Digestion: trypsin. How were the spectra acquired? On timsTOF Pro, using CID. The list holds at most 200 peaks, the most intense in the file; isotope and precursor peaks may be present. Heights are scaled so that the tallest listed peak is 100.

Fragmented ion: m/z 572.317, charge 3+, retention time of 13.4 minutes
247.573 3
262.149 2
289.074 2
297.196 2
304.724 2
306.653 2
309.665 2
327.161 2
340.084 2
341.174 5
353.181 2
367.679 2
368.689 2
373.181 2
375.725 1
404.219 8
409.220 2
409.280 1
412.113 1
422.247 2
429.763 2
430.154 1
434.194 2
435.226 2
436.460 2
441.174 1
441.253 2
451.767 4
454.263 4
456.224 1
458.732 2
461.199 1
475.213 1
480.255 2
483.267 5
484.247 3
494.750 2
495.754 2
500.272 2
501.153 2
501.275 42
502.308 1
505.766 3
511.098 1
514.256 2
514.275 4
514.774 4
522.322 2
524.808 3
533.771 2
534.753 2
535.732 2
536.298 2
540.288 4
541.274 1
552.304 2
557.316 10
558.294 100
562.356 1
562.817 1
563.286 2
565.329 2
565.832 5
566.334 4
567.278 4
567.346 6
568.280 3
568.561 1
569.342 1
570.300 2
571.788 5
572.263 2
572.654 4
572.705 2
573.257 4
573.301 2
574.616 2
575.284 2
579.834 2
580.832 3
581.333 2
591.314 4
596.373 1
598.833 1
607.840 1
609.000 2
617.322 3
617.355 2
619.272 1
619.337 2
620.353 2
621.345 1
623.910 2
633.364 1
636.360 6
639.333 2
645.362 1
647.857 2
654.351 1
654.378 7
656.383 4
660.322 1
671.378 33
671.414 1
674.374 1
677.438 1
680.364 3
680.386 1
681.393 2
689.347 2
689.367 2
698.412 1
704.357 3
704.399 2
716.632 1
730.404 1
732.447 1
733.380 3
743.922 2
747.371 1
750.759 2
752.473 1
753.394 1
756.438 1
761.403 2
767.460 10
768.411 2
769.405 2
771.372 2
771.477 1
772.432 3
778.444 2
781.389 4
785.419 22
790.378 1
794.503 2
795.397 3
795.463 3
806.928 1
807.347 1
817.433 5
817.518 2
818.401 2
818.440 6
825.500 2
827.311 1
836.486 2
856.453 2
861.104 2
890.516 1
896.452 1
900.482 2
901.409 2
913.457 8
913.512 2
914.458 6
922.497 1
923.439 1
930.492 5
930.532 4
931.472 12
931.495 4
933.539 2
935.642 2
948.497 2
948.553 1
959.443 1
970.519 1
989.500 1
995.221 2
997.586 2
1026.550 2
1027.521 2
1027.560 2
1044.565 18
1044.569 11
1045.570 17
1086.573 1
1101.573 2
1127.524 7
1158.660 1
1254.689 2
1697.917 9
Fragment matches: 262.149 -> y2, 404.219 -> y4, 501.275 -> y5, 558.294 -> y6, 671.378 -> y7, 785.419 -> y8, 454.263 -> b4, 567.346 -> b5, 654.378 -> b6, 767.460 -> b7, 1044.569 -> b9, 607.840 -> b11++, 483.267 -> y5-H2O, 484.247 -> y5-NH3, 540.288 -> y6-H2O, 541.274 -> y6-NH3, 654.351 -> y7-NH3, 375.725 -> b7-NH3++, 1026.550 -> b9-H2O, 514.275 -> b9-NH3++, 598.833 -> b11-H2O++, 647.857 -> b12-NH3++, 327.161 -> int PAAS, 514.774 -> b9-NH3++ isotope, 1027.560 -> b9-H2O isotope
Peptide: PDKIISLYNIGPAASR
Confidence in the match: very high
Modifications: none; Formula: C77H127N21O23; Theoretical neutral mass: 1713.9414 Da; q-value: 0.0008; Observed mass: 1713.929 Da; Residues the ladder does not order: P1-I4, S15-R16